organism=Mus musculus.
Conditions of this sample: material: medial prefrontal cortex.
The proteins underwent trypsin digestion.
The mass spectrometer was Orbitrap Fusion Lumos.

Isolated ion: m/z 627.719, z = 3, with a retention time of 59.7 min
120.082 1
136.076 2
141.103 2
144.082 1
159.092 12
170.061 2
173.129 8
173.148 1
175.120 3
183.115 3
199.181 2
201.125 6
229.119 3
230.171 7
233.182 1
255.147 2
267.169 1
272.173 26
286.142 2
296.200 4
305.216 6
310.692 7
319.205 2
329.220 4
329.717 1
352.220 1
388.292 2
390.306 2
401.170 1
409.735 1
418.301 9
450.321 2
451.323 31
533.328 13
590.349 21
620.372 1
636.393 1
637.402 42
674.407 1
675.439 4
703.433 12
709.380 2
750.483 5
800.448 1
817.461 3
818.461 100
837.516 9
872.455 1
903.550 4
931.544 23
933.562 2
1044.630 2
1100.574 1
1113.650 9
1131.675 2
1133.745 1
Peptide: (tmtpro)-LDGLDLISIWK(tmtpro) [0.99]
Mods: a TMTpro tag on the N-terminus and a TMTpro tag on K11 | Elemental formula: C76[13C]14H147N15[15N]4O23 | Share of listed intensity explained: 81% | Bond coverage: 10 of 10
Peak labels: imm W 159.092 | int. IS-28 173.129 | int. IS-18 183.115 | int. IS 201.125 | int. LD 229.119 | int. DGL 286.142 | cleaved tag 305.216 | y2-17^2 310.692 | y2^2 319.205 | a1 390.306 | int. DGLD 401.170 | b1 418.301 | y1 451.323 | b2 533.328 | b3 590.349 | y2-17 620.372 | y2 637.402 | a4 675.439 | b4 703.433 | y3 750.483 | b5-18 800.448 | b5 818.461 | y4 837.516 | a6 903.550 | b6 931.544 | b7 1044.630 | b8-18 1113.650